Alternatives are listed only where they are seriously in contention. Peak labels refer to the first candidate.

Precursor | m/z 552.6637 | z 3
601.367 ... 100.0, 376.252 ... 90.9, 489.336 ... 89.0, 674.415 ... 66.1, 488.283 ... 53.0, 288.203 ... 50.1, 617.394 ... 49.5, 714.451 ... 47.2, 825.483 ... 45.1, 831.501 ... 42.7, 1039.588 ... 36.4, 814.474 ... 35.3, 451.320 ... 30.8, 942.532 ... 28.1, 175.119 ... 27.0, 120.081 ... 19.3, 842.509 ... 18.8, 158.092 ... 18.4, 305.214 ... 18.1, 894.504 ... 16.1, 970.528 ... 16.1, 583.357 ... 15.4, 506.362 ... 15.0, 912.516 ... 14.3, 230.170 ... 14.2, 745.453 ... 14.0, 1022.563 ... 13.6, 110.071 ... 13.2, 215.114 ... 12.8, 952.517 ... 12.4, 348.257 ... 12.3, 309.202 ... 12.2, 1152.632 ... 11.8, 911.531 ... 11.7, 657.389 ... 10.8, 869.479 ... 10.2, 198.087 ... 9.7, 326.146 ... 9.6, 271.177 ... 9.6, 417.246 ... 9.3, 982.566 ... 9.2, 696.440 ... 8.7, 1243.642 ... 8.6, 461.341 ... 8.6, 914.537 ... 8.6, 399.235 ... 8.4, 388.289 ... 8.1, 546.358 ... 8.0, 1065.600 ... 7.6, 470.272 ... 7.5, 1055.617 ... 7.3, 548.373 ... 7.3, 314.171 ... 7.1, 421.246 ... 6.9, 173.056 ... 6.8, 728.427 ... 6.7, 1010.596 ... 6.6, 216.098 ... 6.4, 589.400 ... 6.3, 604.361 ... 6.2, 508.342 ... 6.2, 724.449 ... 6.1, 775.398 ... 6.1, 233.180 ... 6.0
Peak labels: 158.092 [y1-NH3]; 175.119 [y1]; 198.087 [internal-S[-18.0106]Q]; 271.177 [y2-NH3]; 288.203 [y2]; 305.214 [tag ion]; 314.171 [internal-IAE]; 326.146 [internal-QGAS[-18.0106]]; 348.257 [a1]; 376.252 [b1]; 399.235 [y3-H2O]; 417.246 [y3]; 461.341 [a2]; 470.272 [y4-H2O]; 488.283 [y4]; 489.336 [b2]; 583.357 [y5-H2O]; 589.400 [a3]; 601.367 [y5]; 617.394 [b3]; 657.389 [b4-NH3]; 674.415 [b4]; 696.440 [y6-H2O]; 714.451 [y6]; 728.427 [b5-NH3]; 745.453 [b5]; 814.474 [b6]; 825.483 [y7-NH3]; 842.509 [y7]; 894.504 [y8-NH3]; 911.531 [y8]; 914.537 [a7]; 942.532 [b7]; 982.566 [y9]; 1022.563 [y10-NH3]; 1039.588 [y10]; 1055.617 [b8]
Peptide call: [+304.2071]-ALQGAS[-18.0106]QIIAEIR (90%)
Elemental formula: C67[13C]7H127N19[15N]2O21
Precursor mass error: +0.1 ppm
Explained intensity: 75%
Bond coverage: 12 of 12
Protein match: Dynamin-1-like protein (Dnm1l, O35303)
Location: 738-750
Stretches of unproven order: none

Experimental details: Taxon: Rattus norvegicus. The sample: material: hippocampus; time: young adult (8 weeks old at start); tmt mix: ethanol gavage and water gavage rats; fraction: 6. Protease: trypsin. Mass spectrometer: Q Exactive HF.